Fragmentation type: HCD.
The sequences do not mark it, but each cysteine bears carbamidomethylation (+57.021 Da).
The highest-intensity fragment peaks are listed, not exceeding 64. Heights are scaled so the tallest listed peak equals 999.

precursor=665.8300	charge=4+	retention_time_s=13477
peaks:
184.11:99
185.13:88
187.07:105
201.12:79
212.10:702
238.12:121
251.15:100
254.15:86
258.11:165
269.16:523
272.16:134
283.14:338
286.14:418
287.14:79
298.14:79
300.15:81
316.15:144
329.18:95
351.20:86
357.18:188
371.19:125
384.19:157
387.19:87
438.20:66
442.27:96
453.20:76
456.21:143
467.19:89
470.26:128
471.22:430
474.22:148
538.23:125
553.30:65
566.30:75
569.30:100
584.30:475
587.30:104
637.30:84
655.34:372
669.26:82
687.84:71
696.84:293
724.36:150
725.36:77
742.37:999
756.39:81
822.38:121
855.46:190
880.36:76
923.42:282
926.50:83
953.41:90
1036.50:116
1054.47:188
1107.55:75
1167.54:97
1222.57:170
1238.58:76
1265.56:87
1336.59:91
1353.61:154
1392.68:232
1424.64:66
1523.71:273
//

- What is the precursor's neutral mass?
  Computed: 2659.291 Da. Method: (m/z − 1.00728) × 4.

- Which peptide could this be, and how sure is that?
  1) VADALTNAVAHVDDMPNALSALSDLH [99%]

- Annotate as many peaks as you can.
  184.11: internal PN-CO, 185.13: internal AL, 187.07: internal AD, 201.12: internal LS, 212.10: internal PN, 251.15: y(2)-H2O, 254.15: internal ALS-H2O, 258.11: internal ADA, 269.16: y(2), 272.16: internal ALS, 283.14: internal PNA, 286.14: b(3), 298.14: internal LSD-H2O, 300.15: internal DAL, 316.15: internal LSD, 329.18: a(4), 357.18: b(4), 371.19: internal ADAL, 384.19: y(3), 387.19: internal ALSD, 442.27: a(5), 453.20: y(4)-H2O, 467.19: internal HVDD, 470.26: b(5), 471.22: y(4), 553.30: b(6)-H2O, 566.30: y(5)-H2O, 569.30: y(11) 2+, 584.30: y(5), 655.34: y(6), 687.84: b(14)-H2O 2+, 696.84: b(14) 2+, 724.36: y(7)-H2O, 742.37: y(7), 756.39: b(8), 855.46: b(9), 926.50: b(10), 1036.50: y(20)-H2O 2+, 1392.68: b(14), 1523.71: b(15)

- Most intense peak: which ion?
  That peak, m/z 742.37, is y(7): the last 7 residues (SALSDLH), charge 1+.